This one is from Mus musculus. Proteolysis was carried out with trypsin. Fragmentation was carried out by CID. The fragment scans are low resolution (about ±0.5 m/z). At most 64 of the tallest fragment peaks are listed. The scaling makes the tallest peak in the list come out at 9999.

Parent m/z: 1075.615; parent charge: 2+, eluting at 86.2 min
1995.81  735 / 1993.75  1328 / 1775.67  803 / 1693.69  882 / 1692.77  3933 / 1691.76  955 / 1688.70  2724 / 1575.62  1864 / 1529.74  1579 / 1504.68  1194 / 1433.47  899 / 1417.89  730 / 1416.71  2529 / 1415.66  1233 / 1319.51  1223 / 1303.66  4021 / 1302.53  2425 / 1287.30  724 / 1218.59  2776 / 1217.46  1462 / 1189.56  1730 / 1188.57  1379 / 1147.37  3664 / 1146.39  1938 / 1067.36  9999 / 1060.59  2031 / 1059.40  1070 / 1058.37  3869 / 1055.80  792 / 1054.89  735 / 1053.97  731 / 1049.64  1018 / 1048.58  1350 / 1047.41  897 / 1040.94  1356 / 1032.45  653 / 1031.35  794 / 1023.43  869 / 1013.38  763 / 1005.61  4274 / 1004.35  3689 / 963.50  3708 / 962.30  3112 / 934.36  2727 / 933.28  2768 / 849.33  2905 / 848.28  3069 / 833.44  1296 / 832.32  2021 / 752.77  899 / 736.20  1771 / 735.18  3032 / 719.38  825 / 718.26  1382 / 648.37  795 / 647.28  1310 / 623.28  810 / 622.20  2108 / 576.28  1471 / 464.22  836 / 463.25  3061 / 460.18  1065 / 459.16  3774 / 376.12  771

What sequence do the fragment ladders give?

Precursor m/z 1075.615 at 2+ works out to 2149.215 Da neutral mass.

y series, C-terminal residue first, counted from water plus a proton (19.018):
y1 376.12: +357.10 = K(+229.16)
y2 463.25: +87.13 = S
y3 576.28: +113.03 = L/I
y4 647.28: +71.00 = A
y5 718.26: +70.98 = A
y6 832.32: +114.06 = N
y7 933.28: +100.96 = T
y8 1004.35: +71.07 = A
y10 1188.57: +184.22 = possibly A + L/I, or P + S (order not shown)
y11 1302.53: +113.96 = N
y12 1415.66: +113.13 = L/I
y14 1691.76: +276.10 = possibly E + F, or E + M(+15.99), or L/I + Y (order not shown)
From the last y ion to the intact peptide (MH+): 458.46 = possibly D + N, or Q + T, after taking off the terminal +229.16 (order not shown)

b series (read from the N-terminus; start 1.007, a proton):
b2 459.16: +458.15 = possibly D + N, or Q + T, after taking off the terminal +229.16 (order not shown)
b3 622.20: +163.04 = Y
b4 735.18: +112.98 = L/I
b5 848.28: +113.10 = L/I
b6 962.30: +114.02 = N
b8 1146.39: +184.09 = possibly A + L/I, or P + S (order not shown)
b9 1217.46: +71.07 = A

The steps fix [458.15]YLLN[184.09]ATNAALSK[+229.1629], where a mass stands for residues that they leave open. I and L are not distinguished.

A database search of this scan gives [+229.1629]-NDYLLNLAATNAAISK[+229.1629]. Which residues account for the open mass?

458.15 = [+229.1629]-ND (calculated 458.233)
184.09 = LA (calculated 184.121)
Its calculated mass is 2149.215 Da, and the precursor gives 2149.215.

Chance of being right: 0.99
Ion assignments: [(376.12, "y(1)"), (463.25, "y(2)"), (576.28, "y(3)"), (647.28, "y(4)"), (718.26, "y(5)"), (832.32, "y(6)"), (933.28, "y(7)"), (1004.35, "y(8)"), (1188.57, "y(10)"), (1302.53, "y(11)"), (1415.66, "y(12)"), (1691.76, "y(14)"), (459.16, "b(2)"), (622.20, "b(3)"), (735.18, "b(4)"), (848.28, "b(5)"), (962.30, "b(6)"), (1146.39, "b(8)"), (1217.46, "b(9)"), (1058.37, "b(7)-NH3"), (1047.41, "a(7)"), (1067.36, "precursor-NH3 2+"), (460.18, "b(2) M+1"), (464.22, "y(2) M+1"), (623.28, "b(3) M+1"), (719.38, "y(5) M+1"), (736.20, "b(4) M+1"), (833.44, "y(6) M+1"), (1059.40, "b(7)-NH3 M+1")]